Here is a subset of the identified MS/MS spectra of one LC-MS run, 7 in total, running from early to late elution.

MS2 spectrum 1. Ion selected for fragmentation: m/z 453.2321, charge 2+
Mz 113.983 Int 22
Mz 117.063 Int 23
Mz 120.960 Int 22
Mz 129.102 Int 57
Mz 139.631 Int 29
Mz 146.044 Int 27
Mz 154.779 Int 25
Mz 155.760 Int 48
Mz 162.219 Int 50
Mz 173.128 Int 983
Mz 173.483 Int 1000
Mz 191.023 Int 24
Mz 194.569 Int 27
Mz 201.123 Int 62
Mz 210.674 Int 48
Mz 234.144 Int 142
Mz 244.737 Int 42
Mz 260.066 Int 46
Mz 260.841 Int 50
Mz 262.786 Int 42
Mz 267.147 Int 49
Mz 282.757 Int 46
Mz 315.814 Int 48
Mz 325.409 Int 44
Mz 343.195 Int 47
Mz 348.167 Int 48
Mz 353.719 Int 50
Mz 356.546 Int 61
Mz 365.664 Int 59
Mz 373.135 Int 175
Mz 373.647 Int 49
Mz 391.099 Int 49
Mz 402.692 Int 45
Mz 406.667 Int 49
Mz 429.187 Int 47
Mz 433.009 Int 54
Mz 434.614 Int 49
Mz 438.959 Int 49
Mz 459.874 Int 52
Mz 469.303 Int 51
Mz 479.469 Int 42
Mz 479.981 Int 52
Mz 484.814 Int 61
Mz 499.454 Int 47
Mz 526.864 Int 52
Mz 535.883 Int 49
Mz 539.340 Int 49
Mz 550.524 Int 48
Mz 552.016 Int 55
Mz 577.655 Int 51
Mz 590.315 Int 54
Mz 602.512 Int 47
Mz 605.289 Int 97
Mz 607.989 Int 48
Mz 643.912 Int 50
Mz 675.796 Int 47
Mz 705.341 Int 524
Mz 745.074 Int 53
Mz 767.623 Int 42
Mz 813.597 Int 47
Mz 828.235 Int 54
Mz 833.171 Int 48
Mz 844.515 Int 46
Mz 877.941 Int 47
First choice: SIDEQVSK (prob. 85%)
Intensity explained: 36%; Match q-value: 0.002; Source protein: Uncharacterized protein (CHLRE_16g657350v5, A8J8I4); Residues: 348-355; Protein's organism: Chlamydomonas reinhardtii; Observed mass: 904.450 Da
Annotation: 234.144 [y2] | 590.315 [y5] | 705.341 [y6] | 201.123 [b2] | 129.102 [y1-H2O] | 173.128 [a2] | 373.135 [int DEQ]

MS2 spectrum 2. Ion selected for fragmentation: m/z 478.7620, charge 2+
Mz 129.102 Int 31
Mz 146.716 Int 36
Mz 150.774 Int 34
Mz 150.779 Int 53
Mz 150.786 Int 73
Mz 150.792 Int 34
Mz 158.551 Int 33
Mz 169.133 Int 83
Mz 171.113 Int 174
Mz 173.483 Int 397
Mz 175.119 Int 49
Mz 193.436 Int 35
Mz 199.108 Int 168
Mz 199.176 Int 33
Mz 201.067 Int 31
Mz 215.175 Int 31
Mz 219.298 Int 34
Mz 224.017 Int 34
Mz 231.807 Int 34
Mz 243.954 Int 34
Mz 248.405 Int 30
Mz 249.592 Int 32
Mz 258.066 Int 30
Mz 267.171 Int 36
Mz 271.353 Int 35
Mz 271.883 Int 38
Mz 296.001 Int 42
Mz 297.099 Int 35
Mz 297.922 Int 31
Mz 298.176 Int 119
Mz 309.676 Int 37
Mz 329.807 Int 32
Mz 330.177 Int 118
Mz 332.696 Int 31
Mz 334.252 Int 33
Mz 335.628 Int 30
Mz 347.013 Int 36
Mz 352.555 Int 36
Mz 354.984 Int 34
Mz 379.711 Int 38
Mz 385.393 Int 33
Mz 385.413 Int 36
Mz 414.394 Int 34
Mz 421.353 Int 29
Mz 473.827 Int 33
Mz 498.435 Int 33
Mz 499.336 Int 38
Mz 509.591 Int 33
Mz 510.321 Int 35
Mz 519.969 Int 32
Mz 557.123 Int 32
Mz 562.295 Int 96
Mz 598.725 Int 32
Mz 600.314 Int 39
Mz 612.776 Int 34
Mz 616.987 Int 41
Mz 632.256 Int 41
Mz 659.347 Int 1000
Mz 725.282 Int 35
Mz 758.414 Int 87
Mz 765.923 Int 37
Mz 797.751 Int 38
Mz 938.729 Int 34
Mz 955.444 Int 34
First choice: TPVPTGTQR (prob. 85%)
Intensity explained: 44%; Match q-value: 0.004; Source protein: Sulfatase N-terminal domain-containing protein (CHLRE_04g226550v5, A0A2K3DUP3); Residues: 641-649; Protein's organism: Chlamydomonas reinhardtii; Observed mass: 955.509 Da
Annotation: 175.119 [y1] | 562.295 [y5] | 659.347 [y6] | 330.177 [y6++] | 758.414 [y7] | 379.711 [y7++] | 199.108 [b2] | 298.176 [b3] | 171.113 [a2]

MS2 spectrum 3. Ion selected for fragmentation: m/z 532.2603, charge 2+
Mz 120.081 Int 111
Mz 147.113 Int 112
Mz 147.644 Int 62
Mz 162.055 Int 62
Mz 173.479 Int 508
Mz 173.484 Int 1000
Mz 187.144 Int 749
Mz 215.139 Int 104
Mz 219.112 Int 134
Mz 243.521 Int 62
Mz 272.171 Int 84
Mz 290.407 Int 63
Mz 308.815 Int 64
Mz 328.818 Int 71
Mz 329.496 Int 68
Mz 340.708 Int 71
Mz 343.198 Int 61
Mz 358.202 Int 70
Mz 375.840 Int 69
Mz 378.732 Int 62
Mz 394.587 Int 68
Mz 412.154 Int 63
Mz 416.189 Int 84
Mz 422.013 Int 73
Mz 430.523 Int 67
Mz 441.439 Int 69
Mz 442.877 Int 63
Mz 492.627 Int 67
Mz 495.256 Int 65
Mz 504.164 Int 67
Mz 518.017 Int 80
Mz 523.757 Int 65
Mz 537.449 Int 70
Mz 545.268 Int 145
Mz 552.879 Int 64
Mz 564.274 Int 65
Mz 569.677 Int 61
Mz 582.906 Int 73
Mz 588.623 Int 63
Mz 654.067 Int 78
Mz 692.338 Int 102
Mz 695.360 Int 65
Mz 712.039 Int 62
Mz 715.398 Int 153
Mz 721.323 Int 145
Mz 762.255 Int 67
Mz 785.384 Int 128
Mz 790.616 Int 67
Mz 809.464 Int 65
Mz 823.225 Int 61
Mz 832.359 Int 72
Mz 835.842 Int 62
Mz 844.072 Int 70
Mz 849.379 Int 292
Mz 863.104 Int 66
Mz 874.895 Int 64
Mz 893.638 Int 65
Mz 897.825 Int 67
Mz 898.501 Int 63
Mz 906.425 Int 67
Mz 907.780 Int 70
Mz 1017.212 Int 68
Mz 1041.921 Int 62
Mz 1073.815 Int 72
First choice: TLQTM[Oxidation]YYK (prob. 90%)
Intensity explained: 25%; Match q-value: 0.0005; Source protein: GHMP kinase N-terminal domain-containing protein (CHLRE_02g145050v5, A8J0V1); Residues: 124-131; Protein's organism: Chlamydomonas reinhardtii; Observed mass: 1062.506 Da
Annotation: 147.113 [y1] | 721.323 [y5] | 849.379 [y6] | 215.139 [b2] | 343.198 [b3] | 785.384 [y6-CH4SO] | 832.359 [y6-NH3] | 416.189 [y6-H2O++] | 187.144 [a2] | 412.154 [int TM[Oxidation]Y]

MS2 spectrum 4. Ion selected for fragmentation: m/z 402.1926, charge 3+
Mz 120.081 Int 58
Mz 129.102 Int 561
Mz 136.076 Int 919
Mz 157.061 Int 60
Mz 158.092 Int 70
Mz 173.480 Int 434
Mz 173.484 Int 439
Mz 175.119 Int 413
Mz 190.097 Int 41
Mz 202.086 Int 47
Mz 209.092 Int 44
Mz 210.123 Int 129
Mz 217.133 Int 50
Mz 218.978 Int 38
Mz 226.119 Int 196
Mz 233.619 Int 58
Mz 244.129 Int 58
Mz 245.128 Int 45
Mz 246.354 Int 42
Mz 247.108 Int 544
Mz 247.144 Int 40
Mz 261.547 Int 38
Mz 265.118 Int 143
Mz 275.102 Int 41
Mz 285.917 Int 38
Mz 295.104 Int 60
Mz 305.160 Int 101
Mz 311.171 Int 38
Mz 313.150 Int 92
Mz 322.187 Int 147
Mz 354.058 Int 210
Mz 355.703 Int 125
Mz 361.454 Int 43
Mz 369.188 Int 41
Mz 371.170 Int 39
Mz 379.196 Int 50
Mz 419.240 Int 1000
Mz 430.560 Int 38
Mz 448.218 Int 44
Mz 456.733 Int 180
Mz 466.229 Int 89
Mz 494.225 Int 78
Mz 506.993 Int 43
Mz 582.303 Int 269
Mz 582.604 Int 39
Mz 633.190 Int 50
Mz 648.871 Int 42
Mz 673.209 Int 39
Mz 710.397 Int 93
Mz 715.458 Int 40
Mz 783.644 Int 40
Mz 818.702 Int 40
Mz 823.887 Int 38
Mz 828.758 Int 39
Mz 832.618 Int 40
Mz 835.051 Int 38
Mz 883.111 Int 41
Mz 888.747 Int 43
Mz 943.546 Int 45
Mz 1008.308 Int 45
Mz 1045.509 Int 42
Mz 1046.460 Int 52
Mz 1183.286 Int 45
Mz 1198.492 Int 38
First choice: EYSDKYPFR (prob. 99%)
Intensity explained: 49%; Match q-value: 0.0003; Source protein: Uroporphyrinogen decarboxylase (CHLRE_02g073700v5, A8I9S9); Residues: 73-81; Protein's organism: Chlamydomonas reinhardtii; Observed mass: 1203.556 Da
Annotation: 175.119 [y1] | 322.187 [y2] | 419.240 [y3] | 210.123 [y3++] | 582.303 [y4] | 710.397 [y5] | 355.703 [y5++] | 456.733 [y7++] | 158.092 [y1-NH3] | 305.160 [y2-NH3] | 448.218 [y7-NH3++] | 275.102 [b2-H2O] | 265.118 [a2] | 217.133 [int PF-CO] | 244.129 [int DK] | 245.128 [int PF] | 494.225 [int YSDK] | 120.081 [immonium F] | 136.076 [immonium Y]

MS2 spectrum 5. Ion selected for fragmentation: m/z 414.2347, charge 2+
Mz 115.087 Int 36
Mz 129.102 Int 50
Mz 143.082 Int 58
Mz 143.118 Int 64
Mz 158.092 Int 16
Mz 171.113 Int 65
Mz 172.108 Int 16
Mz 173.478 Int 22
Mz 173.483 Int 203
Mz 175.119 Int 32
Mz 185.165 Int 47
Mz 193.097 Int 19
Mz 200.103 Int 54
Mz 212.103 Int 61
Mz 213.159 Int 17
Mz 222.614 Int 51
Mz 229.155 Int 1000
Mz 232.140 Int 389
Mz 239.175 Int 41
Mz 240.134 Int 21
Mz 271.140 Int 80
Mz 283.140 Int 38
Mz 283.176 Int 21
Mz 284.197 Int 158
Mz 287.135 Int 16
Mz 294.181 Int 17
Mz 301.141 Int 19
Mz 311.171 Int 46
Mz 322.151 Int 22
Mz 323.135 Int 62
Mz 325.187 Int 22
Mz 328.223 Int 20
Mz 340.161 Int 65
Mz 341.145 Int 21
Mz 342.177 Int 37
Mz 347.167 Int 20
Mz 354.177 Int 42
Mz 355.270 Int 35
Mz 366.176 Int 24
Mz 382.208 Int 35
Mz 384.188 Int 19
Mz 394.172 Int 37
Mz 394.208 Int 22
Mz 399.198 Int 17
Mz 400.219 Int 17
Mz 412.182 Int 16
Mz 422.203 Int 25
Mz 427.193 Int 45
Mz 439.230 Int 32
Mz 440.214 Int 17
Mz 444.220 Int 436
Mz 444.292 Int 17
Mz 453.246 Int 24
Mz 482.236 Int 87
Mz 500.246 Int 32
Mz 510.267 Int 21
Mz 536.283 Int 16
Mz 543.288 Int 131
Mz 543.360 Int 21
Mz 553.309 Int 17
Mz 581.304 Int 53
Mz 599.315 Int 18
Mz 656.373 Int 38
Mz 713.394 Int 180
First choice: AAQAGTVPL (prob. 99%)
Intensity explained: 33%; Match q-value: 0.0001; Source protein: Superoxide dismutase [Mn], mitochondrial (SODA, Q42684); Residues: 210-218; Protein's organism: Chlamydomonas reinhardtii; Observed mass: 826.455 Da
Annotation: 229.155 [y2] | 328.223 [y3] | 143.082 [b2] | 271.140 [b3] | 342.177 [b4] | 399.198 [b5] | 500.246 [b6] | 599.315 [b7] | 482.236 [b6-H2O] | 581.304 [b7-H2O] | 115.087 [a2]
Probable second peptide in the scan: LGLVPDGR (2+), giving 171.113 [b2] | 175.119 [y1] | 232.140 [y2] | 284.197 [b3] | 347.167 [y3] | 444.220 [y4] | 543.288 [y5] | 656.373 [y6] | 713.394 [y7]

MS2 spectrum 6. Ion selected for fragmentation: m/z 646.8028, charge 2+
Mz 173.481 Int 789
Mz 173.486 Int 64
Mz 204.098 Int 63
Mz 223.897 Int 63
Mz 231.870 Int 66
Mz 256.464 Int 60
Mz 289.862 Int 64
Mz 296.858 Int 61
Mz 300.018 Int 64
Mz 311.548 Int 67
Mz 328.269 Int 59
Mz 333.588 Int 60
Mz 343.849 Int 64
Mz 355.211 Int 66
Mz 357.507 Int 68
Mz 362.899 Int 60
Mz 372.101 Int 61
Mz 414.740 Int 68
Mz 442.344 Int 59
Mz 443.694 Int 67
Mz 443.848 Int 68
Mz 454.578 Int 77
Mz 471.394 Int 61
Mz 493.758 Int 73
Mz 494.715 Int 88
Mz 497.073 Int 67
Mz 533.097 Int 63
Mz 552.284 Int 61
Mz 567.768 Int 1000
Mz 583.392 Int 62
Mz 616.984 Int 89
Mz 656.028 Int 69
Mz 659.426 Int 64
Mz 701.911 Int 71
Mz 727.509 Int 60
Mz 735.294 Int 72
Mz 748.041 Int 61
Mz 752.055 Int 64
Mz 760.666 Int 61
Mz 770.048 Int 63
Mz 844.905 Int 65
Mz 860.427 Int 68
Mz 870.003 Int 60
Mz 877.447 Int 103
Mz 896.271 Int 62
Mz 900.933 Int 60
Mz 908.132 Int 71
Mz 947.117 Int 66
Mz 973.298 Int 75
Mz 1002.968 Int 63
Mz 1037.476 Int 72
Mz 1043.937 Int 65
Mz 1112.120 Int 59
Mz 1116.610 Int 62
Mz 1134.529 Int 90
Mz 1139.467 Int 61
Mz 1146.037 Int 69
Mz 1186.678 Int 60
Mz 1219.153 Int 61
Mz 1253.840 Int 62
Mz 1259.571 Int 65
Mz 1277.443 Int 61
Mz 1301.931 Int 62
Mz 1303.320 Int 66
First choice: ASPC[Carbamidomethyl]C[Carbamidomethyl]LQDLTK (prob. 90%)
Intensity explained: 23%; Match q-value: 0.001; Source protein: Pherophorin domain-containing protein (CHLRE_02g095095v5, A0A2K3E1Q2); Residues: 873-883; Protein's organism: Chlamydomonas reinhardtii; Observed mass: 1291.591 Da
Annotation: 877.447 [y7] | 1037.476 [y8] | 1134.529 [y9] | 567.768 [y9++] | 860.427 [y7-NH3]

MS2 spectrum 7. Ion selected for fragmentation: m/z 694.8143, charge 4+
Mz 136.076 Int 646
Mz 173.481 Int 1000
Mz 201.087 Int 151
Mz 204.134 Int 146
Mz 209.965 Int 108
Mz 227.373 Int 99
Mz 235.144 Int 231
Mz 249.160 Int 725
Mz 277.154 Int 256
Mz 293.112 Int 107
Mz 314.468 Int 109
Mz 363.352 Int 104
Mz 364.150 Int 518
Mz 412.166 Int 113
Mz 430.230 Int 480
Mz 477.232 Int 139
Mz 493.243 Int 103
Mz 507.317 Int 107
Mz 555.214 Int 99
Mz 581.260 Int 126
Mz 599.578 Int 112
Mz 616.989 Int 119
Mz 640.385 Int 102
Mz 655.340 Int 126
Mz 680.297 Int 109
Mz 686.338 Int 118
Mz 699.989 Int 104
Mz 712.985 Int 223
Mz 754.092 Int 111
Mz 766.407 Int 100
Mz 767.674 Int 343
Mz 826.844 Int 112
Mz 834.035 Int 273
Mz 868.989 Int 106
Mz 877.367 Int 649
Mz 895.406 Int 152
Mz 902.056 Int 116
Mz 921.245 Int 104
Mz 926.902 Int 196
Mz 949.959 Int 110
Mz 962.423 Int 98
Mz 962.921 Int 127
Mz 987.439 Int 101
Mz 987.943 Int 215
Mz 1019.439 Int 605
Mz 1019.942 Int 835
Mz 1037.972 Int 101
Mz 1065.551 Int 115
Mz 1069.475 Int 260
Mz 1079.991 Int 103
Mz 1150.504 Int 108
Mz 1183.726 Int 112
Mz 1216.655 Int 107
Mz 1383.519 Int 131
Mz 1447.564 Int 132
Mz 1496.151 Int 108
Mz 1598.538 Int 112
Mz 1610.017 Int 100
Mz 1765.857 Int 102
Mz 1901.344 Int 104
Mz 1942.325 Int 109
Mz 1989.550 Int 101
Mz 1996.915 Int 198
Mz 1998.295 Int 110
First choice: IYAEYVGGAVTC[Carbamidomethyl]DAHHM[Oxidation]TEPQPEGK (prob. 90%)
Intensity explained: 51%; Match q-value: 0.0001; Source protein: 3-oxoacyl-[acyl-carrier-protein] synthase (CHLRE_07g335300v5, A8JCK1); Residues: 300-324; Protein's organism: Chlamydomonas reinhardtii; Observed mass: 2775.228 Da
Annotation: 204.134 [y2] | 430.230 [y4] | 655.340 [y6] | 826.844 [y14++] | 877.367 [y15++] | 926.902 [y16++] | 962.423 [y17++] | 1019.439 [y19++] | 712.985 [y20+++] | 1150.504 [y21++] | 834.035 [y23+++] | 277.154 [b2] | 477.232 [b4] | 987.439 [y19-CH4SO++] | 249.160 [a2] | 364.150 [int YAE] | 136.076 [immonium Y] | 962.921 [y17++ isotope] | 987.943 [y19-CH4SO++ isotope] | 1019.942 [y19++ isotope]

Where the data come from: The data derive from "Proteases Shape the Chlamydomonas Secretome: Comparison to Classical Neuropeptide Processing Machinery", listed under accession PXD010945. Material from Chlamydomonas reinhardtii was analysed. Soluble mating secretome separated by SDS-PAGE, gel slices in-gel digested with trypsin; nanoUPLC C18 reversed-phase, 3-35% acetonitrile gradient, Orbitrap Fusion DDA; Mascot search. Peptides were produced with trypsin as the protease. The fragmentation method was HCD, and the measurements were made on Orbitrap Fusion.